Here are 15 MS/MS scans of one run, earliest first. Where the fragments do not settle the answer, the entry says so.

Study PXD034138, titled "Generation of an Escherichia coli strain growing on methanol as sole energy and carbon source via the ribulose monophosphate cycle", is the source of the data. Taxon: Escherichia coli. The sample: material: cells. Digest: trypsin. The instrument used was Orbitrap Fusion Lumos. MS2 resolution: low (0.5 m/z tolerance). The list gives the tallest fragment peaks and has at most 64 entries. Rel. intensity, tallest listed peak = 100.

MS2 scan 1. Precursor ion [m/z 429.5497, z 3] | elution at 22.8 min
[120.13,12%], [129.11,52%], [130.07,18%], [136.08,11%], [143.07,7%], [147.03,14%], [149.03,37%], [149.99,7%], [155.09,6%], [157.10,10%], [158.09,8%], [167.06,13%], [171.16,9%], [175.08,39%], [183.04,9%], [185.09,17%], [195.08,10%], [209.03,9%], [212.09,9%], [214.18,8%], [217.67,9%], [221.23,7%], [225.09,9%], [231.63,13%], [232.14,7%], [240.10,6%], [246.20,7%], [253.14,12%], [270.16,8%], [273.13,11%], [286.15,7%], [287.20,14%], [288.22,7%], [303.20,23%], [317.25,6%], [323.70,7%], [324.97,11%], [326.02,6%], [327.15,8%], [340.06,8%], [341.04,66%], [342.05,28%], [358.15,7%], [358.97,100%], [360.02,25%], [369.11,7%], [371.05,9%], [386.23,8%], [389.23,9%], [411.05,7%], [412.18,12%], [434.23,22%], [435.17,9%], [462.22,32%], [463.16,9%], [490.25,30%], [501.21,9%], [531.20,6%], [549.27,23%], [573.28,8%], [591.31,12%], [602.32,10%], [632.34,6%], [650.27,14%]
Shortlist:
- LRGYM(+15.99)TDMKR | very high
Calculated mass: 1285.6271 Da; Cleavages seen: 8 of 9; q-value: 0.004; Species: Escherichia coli
Peak assignments: 136.08 [imm. Y], 157.10 [y_1-H2O], 175.08 [y_1], 217.67 [y_3++ or y_5+++], 253.14 [b_2-NH3], 270.16 [b_2], 286.15 [y_2-NH3], 303.20 [y_2], 327.15 [b_3], 434.23 [y_3], 462.22 [a_4], 490.25 [b_4], 531.20 [y_4-H2O], 549.27 [y_4], 632.34 [y_5-H2O], 650.27 [y_5]

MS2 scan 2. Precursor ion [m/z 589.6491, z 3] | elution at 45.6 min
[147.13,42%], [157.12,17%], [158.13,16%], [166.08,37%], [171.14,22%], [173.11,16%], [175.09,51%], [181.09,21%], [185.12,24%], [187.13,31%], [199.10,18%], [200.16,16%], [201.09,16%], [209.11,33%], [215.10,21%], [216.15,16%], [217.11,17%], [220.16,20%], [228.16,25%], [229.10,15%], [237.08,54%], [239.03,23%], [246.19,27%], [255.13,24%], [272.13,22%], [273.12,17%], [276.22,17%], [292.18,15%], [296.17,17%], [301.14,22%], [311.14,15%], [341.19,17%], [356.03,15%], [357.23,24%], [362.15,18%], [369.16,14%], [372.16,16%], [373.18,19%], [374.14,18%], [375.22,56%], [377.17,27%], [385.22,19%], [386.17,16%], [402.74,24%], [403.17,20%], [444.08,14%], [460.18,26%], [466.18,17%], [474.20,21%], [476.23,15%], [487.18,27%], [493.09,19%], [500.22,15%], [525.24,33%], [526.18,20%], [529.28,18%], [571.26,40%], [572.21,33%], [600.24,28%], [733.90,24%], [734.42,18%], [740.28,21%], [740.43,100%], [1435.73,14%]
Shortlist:
- VHTAIVVQDPTM(+15.99)QRR | high
Calculated mass: 1765.9257 Da; Cleavages seen: 6 of 14; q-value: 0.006; Species: Escherichia coli
Peak assignments: 157.12 [y_1-H2O], 166.08 [y_2++], 175.09 [y_1], 209.11 [a_2], 237.08 [b_2], 311.14 [b_6++], 402.74 [y_6++], 460.18 [y_7++]

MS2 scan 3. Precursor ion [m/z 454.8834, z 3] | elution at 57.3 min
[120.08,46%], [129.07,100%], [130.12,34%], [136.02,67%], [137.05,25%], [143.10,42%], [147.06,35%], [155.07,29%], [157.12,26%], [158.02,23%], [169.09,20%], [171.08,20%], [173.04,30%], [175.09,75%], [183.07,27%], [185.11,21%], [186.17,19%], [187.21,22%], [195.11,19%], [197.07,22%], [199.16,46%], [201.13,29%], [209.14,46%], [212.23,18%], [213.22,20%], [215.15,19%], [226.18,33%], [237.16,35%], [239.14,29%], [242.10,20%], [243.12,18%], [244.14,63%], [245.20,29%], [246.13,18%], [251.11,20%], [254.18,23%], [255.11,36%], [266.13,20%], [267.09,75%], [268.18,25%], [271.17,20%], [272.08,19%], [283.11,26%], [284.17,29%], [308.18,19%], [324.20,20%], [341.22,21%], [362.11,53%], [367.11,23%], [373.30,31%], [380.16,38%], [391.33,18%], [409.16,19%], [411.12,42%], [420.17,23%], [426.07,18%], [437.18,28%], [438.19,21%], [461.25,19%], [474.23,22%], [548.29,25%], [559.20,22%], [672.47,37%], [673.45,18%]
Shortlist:
- DWDDVMNLNIK | high
Calculated mass: 1361.6286 Da; Cleavages seen: 1 of 10; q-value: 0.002; Species: Escherichia coli
Peak assignments: 129.07 [y_1-H2O], 147.06 [y_1]

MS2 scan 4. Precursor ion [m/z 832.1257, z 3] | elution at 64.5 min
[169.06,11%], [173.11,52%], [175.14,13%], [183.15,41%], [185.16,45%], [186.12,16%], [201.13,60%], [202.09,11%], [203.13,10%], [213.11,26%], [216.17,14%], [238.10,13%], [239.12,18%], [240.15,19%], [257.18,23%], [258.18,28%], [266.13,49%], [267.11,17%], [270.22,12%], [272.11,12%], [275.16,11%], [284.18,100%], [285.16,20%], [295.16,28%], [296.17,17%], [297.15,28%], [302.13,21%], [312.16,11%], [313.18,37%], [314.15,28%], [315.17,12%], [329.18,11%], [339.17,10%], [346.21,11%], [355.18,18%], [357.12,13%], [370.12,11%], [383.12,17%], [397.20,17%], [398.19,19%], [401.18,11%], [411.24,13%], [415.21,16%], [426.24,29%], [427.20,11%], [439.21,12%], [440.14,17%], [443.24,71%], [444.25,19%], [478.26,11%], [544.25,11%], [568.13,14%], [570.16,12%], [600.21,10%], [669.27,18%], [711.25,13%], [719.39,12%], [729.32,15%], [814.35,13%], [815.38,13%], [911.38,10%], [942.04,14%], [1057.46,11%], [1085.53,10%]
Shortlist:
- VTTVLVPSQLQDKNNKGQTPAQK | high
Calculated mass: 2493.3551 Da; Cleavages seen: 9 of 22; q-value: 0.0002; Species: Escherichia coli
Peak assignments: 173.11 [a_2], 183.15 [b_2-H2O], 201.13 [b_2], 257.18 [y_2-H2O], 275.16 [y_2], 284.18 [b_3-H2O], 302.13 [b_3], 329.18 [y_3-NH3], 346.21 [y_3], 383.12 [b_4-H2O], 401.18 [b_4], 426.24 [y_4-NH3], 427.20 [y_4-NH3 isotope], 443.24 [y_4], 444.25 [y_4 isotope], 544.25 [y_5], 729.32 [y_7], 1085.53 [y_10]

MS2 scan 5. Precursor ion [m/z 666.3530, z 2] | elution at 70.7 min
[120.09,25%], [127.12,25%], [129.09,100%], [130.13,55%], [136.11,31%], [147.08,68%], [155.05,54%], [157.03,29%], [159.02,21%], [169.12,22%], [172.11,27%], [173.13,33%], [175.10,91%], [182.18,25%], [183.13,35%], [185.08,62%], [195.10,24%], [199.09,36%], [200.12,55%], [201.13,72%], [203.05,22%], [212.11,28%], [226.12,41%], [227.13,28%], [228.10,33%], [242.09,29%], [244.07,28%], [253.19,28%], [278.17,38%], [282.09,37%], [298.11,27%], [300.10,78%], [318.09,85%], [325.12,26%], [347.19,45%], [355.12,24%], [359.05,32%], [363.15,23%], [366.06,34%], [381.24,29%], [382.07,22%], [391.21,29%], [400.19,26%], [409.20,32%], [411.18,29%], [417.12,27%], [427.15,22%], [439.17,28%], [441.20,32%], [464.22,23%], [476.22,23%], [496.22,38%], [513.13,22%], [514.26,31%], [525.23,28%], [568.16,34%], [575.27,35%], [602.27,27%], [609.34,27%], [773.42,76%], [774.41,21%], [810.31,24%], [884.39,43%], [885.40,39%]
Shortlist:
- QAVNENTALLMK | very high
Calculated mass: 1330.6915 Da; Cleavages seen: 6 of 11; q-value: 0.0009; Species: Escherichia coli
Peak assignments: 129.09 [y_1-H2O], 147.08 [y_1], 172.11 [a_2], 182.18 [b_2-H2O], 183.13 [b_2-NH3], 200.12 [b_2], 278.17 [y_2], 282.09 [b_3-NH3], 391.21 [y_3], 525.23 [b_5-NH3], 575.27 [y_5], 602.27 [y_11++], 810.31 [b_8-H2O]

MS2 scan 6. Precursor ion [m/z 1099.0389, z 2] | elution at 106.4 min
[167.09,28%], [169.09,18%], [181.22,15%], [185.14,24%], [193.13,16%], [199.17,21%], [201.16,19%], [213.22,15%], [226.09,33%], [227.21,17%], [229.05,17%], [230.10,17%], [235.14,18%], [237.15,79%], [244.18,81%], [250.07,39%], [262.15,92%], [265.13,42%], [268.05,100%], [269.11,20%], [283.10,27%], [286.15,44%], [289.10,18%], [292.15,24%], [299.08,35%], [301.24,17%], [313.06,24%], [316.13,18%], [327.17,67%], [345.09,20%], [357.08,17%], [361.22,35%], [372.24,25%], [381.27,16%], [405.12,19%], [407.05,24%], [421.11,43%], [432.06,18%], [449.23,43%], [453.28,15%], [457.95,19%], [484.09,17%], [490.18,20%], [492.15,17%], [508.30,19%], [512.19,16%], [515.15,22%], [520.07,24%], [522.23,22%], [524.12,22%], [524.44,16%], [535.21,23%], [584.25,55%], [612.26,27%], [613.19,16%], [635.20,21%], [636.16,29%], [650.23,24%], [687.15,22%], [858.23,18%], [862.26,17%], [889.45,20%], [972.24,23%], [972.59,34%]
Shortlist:
- TYKDGAYDLVVPSTYYVDK | high
Calculated mass: 2196.0627 Da; Cleavages seen: 5 of 18; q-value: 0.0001; Species: Escherichia coli
Peak assignments: 237.15 [a_2], 244.18 [y_2-H2O], 262.15 [y_2], 265.13 [b_2], 361.22 [y_3], 490.18 [b_4-H2O], 508.30 [b_4], 972.59 [y_8]

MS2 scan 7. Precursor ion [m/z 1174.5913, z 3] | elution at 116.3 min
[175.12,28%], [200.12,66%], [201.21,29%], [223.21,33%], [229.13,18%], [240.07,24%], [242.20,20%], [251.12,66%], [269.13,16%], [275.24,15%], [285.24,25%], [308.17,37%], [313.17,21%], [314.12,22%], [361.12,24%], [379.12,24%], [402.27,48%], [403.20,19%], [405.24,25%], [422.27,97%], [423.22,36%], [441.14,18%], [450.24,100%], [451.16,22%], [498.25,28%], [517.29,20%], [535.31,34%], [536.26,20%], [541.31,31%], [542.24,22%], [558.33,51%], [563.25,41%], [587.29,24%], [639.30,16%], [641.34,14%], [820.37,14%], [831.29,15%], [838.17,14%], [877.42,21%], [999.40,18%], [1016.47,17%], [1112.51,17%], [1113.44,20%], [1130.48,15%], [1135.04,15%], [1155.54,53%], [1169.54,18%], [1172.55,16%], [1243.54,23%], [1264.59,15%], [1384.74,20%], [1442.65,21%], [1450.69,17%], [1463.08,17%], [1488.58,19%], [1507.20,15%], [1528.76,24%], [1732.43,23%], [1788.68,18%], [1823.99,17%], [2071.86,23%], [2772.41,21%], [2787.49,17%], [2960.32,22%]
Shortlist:
- AAGLHLQESIAEQGALRDASESDVEASLDRLNR | high
Calculated mass: 3520.7506 Da; Cleavages seen: 10 of 32; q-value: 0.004; Species: Escherichia coli
Peak assignments: 175.12 [y_1], 200.12 [b_3], 285.24 [a_4], 313.17 [b_4], 402.27 [y_3], 403.20 [y_3 isotope], 422.27 [a_5], 450.24 [b_5], 451.16 [b_5 isotope], 535.31 [a_6], 541.31 [y_4-NH3], 558.33 [y_4], 563.25 [b_6], 820.37 [b_8], 831.29 [y_15++], 1155.54 [y_10-NH3], 1172.55 [y_10]

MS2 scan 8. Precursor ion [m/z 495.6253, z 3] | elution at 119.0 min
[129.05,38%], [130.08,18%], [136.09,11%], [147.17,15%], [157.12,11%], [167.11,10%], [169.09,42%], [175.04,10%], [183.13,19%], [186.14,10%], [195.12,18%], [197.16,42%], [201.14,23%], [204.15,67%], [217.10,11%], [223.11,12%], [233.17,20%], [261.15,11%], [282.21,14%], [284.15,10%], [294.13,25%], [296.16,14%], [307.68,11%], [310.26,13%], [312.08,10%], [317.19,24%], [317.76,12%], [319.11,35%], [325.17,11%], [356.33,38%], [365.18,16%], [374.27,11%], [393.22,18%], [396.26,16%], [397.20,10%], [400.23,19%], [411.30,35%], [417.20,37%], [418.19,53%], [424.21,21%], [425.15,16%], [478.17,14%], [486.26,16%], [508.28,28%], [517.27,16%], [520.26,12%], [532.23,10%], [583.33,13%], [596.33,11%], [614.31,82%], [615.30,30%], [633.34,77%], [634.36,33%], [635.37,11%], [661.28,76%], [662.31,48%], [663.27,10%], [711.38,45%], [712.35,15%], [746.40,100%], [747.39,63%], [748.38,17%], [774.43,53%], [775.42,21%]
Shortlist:
- LFRPFIPPVVDGK | very high
Calculated mass: 1483.8551 Da; Cleavages seen: 10 of 12; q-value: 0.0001; Species: Escherichia coli
Peak assignments: 129.05 [y_1-H2O], 147.17 [y_1], 204.15 [y_2], 233.17 [a_2], 261.15 [b_2], 307.68 [y_6++], 319.11 [y_3], 356.33 [y_7++], 400.23 [b_3-NH3 or y_4-H2O], 417.20 [b_3], 418.19 [y_4], 486.26 [y_9++ or a_4], 517.27 [y_5], 614.31 [y_6], 615.30 [y_6 isotope], 661.28 [b_5], 711.38 [y_7], 712.35 [y_7 isotope], 774.43 [b_6], 775.42 [b_6 isotope]

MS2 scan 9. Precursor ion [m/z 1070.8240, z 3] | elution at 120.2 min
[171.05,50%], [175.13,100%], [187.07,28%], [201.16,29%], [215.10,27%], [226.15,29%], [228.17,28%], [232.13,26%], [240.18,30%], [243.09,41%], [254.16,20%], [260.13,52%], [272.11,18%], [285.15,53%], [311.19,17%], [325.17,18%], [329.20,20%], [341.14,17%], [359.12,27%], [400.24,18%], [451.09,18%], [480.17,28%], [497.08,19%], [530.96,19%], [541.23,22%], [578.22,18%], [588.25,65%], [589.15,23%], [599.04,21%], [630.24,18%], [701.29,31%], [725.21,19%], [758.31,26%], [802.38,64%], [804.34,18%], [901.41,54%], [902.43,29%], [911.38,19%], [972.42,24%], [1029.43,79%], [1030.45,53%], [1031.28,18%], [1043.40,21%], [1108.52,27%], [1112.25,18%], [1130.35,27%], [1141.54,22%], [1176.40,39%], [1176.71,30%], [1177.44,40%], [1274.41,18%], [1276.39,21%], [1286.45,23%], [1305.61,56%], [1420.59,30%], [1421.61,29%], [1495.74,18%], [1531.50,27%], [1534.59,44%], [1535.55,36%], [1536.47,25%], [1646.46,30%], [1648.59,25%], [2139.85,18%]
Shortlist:
- VC(+57.02)PQDRLC(+57.02)EGSC(+57.02)TLNDEFGAVTIGNIER | high
Calculated mass: 3209.4540 Da; Cleavages seen: 11 of 27; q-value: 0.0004; Species: Escherichia coli
Peak assignments: 175.13 [y_1], 232.13 [a_2], 260.13 [b_2], 329.20 [a_3], 400.24 [y_3-NH3], 451.09 [y_8++], 588.25 [y_5], 589.15 [y_5 isotope], 701.29 [y_6], 802.38 [y_7], 901.41 [y_8], 902.43 [y_8 isotope], 972.42 [y_9], 1029.43 [y_10 or b_8], 1130.35 [a_9], 1141.54 [b_9-NH3], 1176.40 [y_11], 1274.41 [a_11], 1305.61 [y_12], 1420.59 [y_13], 1421.61 [y_13 isotope], 1534.59 [y_14], 1535.55 [y_14 isotope]

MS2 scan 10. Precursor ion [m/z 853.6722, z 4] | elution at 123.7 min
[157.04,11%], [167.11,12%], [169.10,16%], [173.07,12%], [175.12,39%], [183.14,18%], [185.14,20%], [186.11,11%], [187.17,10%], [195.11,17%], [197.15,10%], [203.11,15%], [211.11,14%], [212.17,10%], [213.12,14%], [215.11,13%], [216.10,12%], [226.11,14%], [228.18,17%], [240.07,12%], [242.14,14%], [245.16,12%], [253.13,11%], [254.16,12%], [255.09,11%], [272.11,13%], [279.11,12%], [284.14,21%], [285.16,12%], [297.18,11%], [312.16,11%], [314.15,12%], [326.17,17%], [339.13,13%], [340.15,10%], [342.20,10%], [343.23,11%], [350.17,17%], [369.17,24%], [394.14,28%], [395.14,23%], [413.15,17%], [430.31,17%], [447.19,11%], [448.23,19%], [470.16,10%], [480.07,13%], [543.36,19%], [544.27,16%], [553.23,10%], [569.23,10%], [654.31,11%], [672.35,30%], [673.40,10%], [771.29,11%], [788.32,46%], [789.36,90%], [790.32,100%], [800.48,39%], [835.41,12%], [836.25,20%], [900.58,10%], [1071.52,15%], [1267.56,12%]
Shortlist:
- MAM(+15.99)HGVDTPIDYLNSHGTSTPVGDVKELAAIR | moderate
- M(+15.99)AMHGVDTPIDYLNSHGTSTPVGDVKELAAIR | very low
Species: Escherichia coli
Peak assignments (best match): 175.12 [y_1], 185.14 [b_2-H2O], 203.11 [b_2], 342.20 [y_3-NH3], 350.17 [b_3], 430.31 [y_4], 543.36 [y_5], 672.35 [y_6], 673.40 [y_6 isotope], 788.32 [b_14++], 800.48 [y_7], 1071.52 [y_10]

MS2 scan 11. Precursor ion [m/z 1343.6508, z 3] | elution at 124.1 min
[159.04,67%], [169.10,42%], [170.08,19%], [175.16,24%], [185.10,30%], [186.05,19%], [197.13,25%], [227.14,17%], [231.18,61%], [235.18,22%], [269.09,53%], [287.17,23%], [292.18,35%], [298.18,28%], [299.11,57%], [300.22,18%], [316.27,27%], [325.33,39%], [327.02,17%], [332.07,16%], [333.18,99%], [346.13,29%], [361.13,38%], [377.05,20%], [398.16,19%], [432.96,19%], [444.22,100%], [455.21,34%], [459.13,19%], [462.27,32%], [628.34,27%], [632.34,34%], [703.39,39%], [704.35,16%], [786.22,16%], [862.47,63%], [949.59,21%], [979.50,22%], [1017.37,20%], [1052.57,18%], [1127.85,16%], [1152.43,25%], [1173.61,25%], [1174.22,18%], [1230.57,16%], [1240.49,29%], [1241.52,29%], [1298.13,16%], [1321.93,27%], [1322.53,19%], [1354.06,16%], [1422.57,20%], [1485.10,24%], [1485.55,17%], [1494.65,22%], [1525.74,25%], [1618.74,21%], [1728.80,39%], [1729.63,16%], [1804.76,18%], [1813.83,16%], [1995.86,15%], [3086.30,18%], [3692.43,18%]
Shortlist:
- YYQGTPSPVKHPELTDM(+15.99)VIFRENSEDIYAGIEWK | high
Calculated mass: 4027.9302 Da; Cleavages seen: 10 of 33; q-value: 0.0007; Species: Escherichia coli
Peak assignments: 159.04 [imm. W], 299.11 [a_2], 316.27 [y_2-NH3], 327.02 [b_2], 333.18 [y_2], 444.22 [y_3-H2O], 455.21 [b_3], 462.27 [y_3], 632.34 [y_5], 703.39 [y_6], 704.35 [y_6 isotope], 979.50 [y_8], 1152.43 [b_30+++], 1173.61 [y_30+++], 1230.57 [a_11 or b_21-NH3++], 1241.52 [b_11-NH3], 1525.74 [b_26++], 1813.83 [b_16]

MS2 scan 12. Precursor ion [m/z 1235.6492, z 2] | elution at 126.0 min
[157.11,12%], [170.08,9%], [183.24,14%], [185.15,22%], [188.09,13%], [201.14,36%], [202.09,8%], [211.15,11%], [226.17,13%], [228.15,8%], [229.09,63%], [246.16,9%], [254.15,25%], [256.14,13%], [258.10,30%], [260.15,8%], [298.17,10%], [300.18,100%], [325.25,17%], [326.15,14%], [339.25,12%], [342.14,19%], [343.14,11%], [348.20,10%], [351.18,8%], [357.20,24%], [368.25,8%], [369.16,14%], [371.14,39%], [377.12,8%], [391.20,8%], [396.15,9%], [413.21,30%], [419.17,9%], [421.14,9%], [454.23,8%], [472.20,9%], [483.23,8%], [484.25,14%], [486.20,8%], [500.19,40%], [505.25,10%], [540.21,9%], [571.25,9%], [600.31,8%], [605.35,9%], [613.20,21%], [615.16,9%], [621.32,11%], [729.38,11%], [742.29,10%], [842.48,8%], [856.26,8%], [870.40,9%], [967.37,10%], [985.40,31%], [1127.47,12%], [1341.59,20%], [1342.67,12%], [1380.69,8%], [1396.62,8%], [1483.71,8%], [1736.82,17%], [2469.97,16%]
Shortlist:
- DLALAYSPGVAAPC(+57.02)LEIEKDPLK | very high
Calculated mass: 2469.2825 Da; Cleavages seen: 13 of 22; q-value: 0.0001; Species: Escherichia coli
Peak assignments: 201.14 [a_2], 211.15 [b_2-H2O], 229.09 [b_2], 260.15 [y_2], 300.18 [b_3], 339.25 [y_3-H2O], 357.20 [y_3], 396.15 [b_4-NH3], 413.21 [b_4], 454.23 [y_4-H2O], 472.20 [y_4], 484.25 [b_5], 600.31 [y_5], 729.38 [y_6], 742.29 [y_13++], 842.48 [y_7], 870.40 [b_9-H2O], 1341.59 [y_11], 1342.67 [y_11 isotope], 1483.71 [y_13], 1736.82 [y_16]

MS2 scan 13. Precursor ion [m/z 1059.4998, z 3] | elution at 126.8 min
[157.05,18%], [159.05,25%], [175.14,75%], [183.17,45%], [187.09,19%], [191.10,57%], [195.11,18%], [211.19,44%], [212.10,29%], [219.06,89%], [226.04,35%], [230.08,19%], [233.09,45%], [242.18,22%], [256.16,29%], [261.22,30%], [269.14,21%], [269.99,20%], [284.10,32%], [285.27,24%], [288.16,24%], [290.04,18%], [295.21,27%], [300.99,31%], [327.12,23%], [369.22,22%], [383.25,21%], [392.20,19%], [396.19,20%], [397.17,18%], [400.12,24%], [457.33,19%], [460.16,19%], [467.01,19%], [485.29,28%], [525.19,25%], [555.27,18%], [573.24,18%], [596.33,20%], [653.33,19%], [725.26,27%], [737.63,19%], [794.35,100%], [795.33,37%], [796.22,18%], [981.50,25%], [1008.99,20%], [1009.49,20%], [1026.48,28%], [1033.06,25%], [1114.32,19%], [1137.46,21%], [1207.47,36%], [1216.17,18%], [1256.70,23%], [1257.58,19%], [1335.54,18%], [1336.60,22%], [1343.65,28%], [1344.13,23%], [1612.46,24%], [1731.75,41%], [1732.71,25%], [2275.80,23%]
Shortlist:
- M(+15.99)ASGEPLNDDDRKPWLQALNDAAFAMQR | high
Calculated mass: 3175.4815 Da; Cleavages seen: 10 of 27; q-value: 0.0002; Species: Escherichia coli
Peak assignments: 157.05 [y_1-H2O], 159.05 [imm. W], 175.14 [y_1], 191.10 [a_2], 219.06 [b_2], 288.16 [b_3-H2O], 295.21 [b_6++], 794.35 [y_7], 795.33 [y_7 isotope], 1008.99 [y_17++], 1207.47 [y_11], 1335.54 [y_12], 1336.60 [b_24++], 1343.65 [y_23++], 1731.75 [y_15], 1732.71 [y_15 isotope]

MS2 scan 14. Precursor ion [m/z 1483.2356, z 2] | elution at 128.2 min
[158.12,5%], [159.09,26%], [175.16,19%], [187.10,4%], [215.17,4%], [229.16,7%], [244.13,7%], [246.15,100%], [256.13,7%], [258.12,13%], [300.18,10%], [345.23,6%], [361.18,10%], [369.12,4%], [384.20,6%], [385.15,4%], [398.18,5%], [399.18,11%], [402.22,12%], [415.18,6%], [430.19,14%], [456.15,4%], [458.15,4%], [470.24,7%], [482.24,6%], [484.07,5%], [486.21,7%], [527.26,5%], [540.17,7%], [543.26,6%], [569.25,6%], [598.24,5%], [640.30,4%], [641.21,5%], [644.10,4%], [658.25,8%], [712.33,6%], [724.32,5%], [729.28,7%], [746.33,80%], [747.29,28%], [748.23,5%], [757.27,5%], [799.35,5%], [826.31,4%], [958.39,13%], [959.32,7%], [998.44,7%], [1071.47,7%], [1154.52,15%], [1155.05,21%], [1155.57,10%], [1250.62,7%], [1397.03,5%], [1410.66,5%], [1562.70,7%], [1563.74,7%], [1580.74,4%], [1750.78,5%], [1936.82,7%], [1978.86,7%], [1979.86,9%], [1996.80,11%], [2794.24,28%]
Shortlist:
- GDAWIDVVNPATEAVISRIPDGQAEDAR | very high
Calculated mass: 2964.4577 Da; Cleavages seen: 12 of 27; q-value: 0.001; Species: Escherichia coli
Peak assignments: 158.12 [y_1-NH3], 159.09 [imm. W], 175.16 [y_1], 229.16 [y_2-NH3], 244.13 [b_3], 246.15 [y_2], 361.18 [y_3], 402.22 [a_4], 430.19 [b_4], 640.30 [b_6-H2O], 641.21 [b_6-NH3], 658.25 [b_6], 746.33 [y_7], 747.29 [y_7 isotope], 757.27 [b_7], 799.35 [y_15++], 958.39 [y_9], 959.32 [y_9 isotope], 998.44 [y_19++], 1071.47 [y_10], 1155.05 [y_22++], 1410.66 [y_13-NH3], 1580.74 [y_15-NH3]

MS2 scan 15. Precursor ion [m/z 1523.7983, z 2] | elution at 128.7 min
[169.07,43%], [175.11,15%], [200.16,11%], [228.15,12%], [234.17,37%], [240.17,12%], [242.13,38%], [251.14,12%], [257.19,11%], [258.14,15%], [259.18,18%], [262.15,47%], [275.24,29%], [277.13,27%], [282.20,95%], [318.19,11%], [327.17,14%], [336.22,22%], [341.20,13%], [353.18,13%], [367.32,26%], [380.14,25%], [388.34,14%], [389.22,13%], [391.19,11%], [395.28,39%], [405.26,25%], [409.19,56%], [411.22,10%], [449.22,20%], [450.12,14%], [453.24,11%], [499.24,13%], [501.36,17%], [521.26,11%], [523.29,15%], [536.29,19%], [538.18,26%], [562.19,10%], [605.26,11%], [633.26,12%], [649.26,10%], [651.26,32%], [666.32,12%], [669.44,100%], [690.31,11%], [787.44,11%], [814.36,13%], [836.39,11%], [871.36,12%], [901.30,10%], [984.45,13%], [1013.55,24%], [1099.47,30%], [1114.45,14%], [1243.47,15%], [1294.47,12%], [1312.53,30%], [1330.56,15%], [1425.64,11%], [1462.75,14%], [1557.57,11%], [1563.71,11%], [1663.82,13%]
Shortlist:
- NFFEQLGVPTHLSDYGLDGSSIPALLKK | high
Calculated mass: 3045.5811 Da; Cleavages seen: 11 of 27; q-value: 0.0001; Species: Escherichia coli
Peak assignments: 234.17 [a_2], 257.19 [y_2-H2O], 258.14 [y_2-NH3], 262.15 [b_2], 275.24 [y_2], 388.34 [y_3], 391.19 [b_3-H2O], 409.19 [b_3], 501.36 [y_4], 521.26 [b_4-NH3], 538.18 [b_4], 649.26 [b_5-NH3], 666.32 [b_5], 669.44 [y_6], 836.39 [b_7], 1013.55 [y_10], 1663.82 [y_16]